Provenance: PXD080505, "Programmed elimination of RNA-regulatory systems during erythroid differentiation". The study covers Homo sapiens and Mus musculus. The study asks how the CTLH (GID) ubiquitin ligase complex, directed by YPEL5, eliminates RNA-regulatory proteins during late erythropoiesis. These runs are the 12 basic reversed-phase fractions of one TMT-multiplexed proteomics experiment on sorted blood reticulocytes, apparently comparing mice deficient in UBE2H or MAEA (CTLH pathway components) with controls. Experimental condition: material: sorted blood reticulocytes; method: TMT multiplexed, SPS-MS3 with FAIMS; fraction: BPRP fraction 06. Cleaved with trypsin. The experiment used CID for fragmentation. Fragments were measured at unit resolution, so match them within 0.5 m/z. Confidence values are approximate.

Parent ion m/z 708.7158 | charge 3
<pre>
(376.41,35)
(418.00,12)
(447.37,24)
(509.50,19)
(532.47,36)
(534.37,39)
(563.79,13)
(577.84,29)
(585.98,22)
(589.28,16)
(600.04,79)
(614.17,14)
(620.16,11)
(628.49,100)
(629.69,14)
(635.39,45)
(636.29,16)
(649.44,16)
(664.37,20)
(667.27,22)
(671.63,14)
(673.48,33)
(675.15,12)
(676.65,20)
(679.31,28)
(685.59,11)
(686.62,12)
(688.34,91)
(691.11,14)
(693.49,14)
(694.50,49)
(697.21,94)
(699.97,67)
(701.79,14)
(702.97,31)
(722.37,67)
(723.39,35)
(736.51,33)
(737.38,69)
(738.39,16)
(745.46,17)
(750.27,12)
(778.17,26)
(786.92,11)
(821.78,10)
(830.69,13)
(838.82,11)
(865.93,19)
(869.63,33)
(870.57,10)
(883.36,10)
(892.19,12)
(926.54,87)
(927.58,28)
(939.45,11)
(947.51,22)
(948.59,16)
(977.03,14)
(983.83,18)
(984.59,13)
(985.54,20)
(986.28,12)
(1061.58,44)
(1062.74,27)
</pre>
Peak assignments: {"b9 2+": 628.49, "y7": 926.54, "b8 2+": 600.04, "b4": 737.38, "y5": 722.37, "y11 2+": 694.50, "y4": 635.39, "b7": 1061.58, "y3": 534.37, "y8 2+": 532.47, "y1": 376.41, "y5 isotope": 723.39, "y6": 869.63, "b11-H2O 2+": 736.51, "prec-H2O 3+": 702.97, "y7 isotope": 927.58, "b7 isotope": 1062.74, "y2": 447.37, "b6": 947.51, "b11 2+": 745.46, "y9 2+": 589.28, "y4 isotope": 636.29, "b4 isotope": 738.39, "b6 isotope": 948.59, "b10 2+": 701.79, "b12-H2O 2+": 786.92, "y6 isotope": 870.57}
Best match: (tmt)-MTFQPLNHGFSTSAK(tmt) [99%]
PTMs: a TMT 6/10/11-plex tag on the N-terminus and a TMT 6/10/11-plex tag on K15
Calculated monoisotopic mass: 2123.1239 Da
Intensity explained: 55%
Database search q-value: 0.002
Source protein: Protein CIP2A (Cip2a, Q8BWY9)
Protein positions: 569-583
Protein's organism: Mus musculus
Neutral mass: 2123.126 Da
Order not shown by the fragments: M1-Q4, P5-L6